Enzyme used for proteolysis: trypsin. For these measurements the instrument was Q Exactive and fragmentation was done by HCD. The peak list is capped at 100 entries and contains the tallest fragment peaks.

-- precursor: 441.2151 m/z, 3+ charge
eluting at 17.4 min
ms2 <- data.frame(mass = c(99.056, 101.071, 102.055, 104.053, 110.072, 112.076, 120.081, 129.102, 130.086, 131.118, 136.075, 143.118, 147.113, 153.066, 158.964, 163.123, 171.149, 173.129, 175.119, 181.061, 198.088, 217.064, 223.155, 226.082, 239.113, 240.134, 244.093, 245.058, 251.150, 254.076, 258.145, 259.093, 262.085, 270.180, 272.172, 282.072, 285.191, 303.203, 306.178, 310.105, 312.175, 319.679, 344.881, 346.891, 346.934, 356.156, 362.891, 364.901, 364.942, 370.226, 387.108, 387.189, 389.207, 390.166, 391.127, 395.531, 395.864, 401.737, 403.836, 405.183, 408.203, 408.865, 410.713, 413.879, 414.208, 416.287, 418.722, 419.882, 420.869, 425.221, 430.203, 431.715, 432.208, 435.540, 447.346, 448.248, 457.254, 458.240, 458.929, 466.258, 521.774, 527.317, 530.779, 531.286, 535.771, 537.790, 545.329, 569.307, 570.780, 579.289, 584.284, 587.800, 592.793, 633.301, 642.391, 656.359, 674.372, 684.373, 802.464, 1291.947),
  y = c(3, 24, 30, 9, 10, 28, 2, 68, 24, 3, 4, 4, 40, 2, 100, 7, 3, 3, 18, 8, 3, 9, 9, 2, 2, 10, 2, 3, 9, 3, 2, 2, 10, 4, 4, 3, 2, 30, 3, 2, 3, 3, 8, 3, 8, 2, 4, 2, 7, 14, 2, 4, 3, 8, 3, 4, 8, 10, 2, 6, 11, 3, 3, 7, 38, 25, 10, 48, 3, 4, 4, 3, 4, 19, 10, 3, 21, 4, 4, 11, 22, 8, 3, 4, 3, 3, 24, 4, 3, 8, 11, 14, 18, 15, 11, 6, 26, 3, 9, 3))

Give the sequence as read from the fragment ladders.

Charge 3+ and m/z 441.2151 put the neutral mass of the precursor at 1320.623 Da.

y ions in order from the C-terminus, measured from water plus a proton (19.018):
y1 147.113: +128.095 = K
y 303.203: +156.090 = a gap that may be R, or G + V (this step gives no order)
y 416.287: +113.084 = L/I
y 545.329: +129.042 = E
y 674.372: +129.043 = E
y 802.464: +128.092 = K
The last y ion falls 519.17 short of MH+, which corresponds to an unassigned stretch

Here is the b series, read from the N-terminus and starting from a proton (1.007):
b2 262.085: +261.078 = a gap that may be M(+15.99) + N (this step gives no order)
b3 391.127: +129.042 = E

Joining the ladders at b 391.127 and y 802.464: 129.05 = E

So far the sequence reads {261.078}EEKEEL{156.090}K, with masses in place of the unread parts. L is written for L/I.

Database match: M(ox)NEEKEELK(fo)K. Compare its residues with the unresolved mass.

Gap 261.078 -> M(ox)N (261.078)
Gap 156.090 -> K(fo) (156.090)
Peptide mass: 1320.623 Da (calculated).

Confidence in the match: 0.90
Fragment annotation: [(147.113, "y1"), (303.203, "y2"), (416.287, "y3"), (545.329, "y4"), (674.372, "y5"), (802.464, "y6"), (401.737, "y6++"), (466.258, "y7++"), (530.779, "y8++"), (587.800, "y9++"), (262.085, "b2"), (391.127, "b3"), (129.102, "y1-H2O"), (130.086, "y1-NH3"), (285.191, "y2-H2O"), (527.317, "y4-H2O"), (656.359, "y5-H2O"), (457.254, "y7-H2O++"), (521.774, "y8-H2O++"), (579.289, "y9-NH3++"), (198.088, "b2-CH4SO"), (245.058, "b2-NH3"), (419.882, "p-CH4SO+++"), (435.540, "p-NH3+++"), (387.189, "int EEK"), (102.055, "imm E"), (104.053, "imm M")]